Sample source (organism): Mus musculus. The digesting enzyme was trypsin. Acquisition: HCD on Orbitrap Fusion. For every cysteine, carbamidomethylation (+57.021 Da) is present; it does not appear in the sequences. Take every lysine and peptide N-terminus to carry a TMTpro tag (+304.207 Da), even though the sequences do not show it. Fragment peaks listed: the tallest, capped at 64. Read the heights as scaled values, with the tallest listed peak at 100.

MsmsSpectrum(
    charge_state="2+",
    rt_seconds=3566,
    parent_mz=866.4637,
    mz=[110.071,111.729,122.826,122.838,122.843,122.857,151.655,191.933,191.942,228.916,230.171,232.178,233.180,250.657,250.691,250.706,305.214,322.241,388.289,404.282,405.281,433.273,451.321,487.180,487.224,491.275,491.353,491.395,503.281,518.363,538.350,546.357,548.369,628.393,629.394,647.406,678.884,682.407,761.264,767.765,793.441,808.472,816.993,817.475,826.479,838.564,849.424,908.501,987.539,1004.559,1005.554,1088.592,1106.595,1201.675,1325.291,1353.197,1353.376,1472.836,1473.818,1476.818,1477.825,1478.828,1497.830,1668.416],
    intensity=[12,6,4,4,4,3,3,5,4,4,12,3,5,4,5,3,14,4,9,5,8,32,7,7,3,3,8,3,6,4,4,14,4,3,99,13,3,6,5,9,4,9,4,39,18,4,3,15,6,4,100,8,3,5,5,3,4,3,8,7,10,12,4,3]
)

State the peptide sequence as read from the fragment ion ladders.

For precursor m/z 866.4637 and charge 2+: neutral mass 1730.913 Da.

y-ion series, C-terminus onward, starting at 19.018 (water plus a proton):
y1 451.321: +432.303 = K(+304.21)
y2 538.350: +87.029 = S
y4 682.407: +144.057 = a mass that would fit G + S
y6 908.501: +226.094 = a mass that would fit E + P
y7 1005.554: +97.053 = P
MH+ exceeds the last y ion by 726.37, corresponding to a gap that this step does not resolve

b ions: N-terminus first, starting mass one proton (1.007):
b1 433.273: +432.266 = Q with the terminal +304.21
b2 546.357: +113.084 = L/I

b 546.357 plus y 1005.554 differs from the neutral mass plus two protons by 181.02 = T(+79.97)

So far the sequence reads QLT(ph)P<226.094><144.057>SK, with masses in place of the unread parts. Mass does not tell L from I, so L stands for either.

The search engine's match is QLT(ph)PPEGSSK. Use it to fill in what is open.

PE accounts for the 226.094 gap (calc. 226.095).
GS accounts for the 144.057 gap (calc. 144.053).
Total: 1730.910 Da calculated, 1730.913 Da from the precursor.

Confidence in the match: secure
Fragment assignments: [(305.214, "intact tag"), (405.281, "a1"), (433.273, "b1"), (451.321, "y1"), (503.281, "y7++"), (518.363, "a2"), (538.350, "y2"), (546.357, "b2"), (629.394, "b3-H3PO4"), (682.407, "y4"), (793.441, "y5-H2O"), (817.475, "p-H3PO4++"), (908.501, "y6"), (987.539, "y7-H2O"), (1005.554, "y7"), (1088.592, "y8-H3PO4"), (1201.675, "y9-H3PO4")]